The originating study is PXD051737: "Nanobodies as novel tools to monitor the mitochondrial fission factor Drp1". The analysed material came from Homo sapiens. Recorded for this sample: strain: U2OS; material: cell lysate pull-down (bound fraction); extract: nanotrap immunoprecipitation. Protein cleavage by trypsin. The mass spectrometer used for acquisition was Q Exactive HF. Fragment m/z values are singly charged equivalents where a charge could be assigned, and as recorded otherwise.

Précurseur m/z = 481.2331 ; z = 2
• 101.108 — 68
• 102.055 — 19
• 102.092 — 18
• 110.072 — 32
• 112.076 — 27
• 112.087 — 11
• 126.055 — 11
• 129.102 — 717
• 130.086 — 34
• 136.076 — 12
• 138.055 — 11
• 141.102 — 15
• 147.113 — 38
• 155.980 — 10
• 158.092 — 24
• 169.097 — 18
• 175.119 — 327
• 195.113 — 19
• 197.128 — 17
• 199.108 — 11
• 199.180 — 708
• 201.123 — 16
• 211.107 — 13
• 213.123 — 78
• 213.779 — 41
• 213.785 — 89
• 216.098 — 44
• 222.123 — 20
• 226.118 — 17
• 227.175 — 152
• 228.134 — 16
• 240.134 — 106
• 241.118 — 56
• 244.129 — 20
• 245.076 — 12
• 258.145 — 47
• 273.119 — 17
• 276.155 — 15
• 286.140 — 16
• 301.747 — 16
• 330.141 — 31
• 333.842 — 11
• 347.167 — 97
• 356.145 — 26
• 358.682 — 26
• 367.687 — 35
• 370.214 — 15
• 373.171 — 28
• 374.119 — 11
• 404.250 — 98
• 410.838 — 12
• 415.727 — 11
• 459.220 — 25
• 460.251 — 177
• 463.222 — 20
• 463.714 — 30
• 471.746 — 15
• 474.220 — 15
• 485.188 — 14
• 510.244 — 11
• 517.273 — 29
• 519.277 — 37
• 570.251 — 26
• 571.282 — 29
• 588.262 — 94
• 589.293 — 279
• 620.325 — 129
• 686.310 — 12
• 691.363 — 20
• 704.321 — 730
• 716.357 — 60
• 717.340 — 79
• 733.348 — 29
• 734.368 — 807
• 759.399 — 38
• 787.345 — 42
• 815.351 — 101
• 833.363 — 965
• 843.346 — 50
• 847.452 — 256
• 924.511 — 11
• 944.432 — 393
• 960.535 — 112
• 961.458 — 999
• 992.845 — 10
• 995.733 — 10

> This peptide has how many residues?
A total of 8 residues.

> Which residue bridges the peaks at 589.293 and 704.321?
Gap 115.028: aspartate (D), residue mass 115.027.

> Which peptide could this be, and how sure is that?
1) KEDELGDR, 99%

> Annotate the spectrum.
101.108 [a_1], 102.055 [immonium E], 112.087 [immonium R-NH3], 158.092 [y_1-NH3], 175.119 [y_1], 240.134 [b_2-H2O], 241.118 [b_2-NH3], 258.145 [b_2], 273.119 [y_2-NH3], 286.140 [internal-LGD], 330.141 [y_3-NH3], 347.167 [y_3], 356.145 [b_3-NH3], 373.171 [b_3], 374.119 [internal-EDE], 460.251 [y_4], 485.188 [b_4-NH3], 571.282 [y_5-H2O], 589.293 [y_5], 686.310 [y_6-H2O], 704.321 [y_6], 787.345 [b_7], 815.351 [y_7-H2O], 833.363 [y_7], 961.458 [precursor]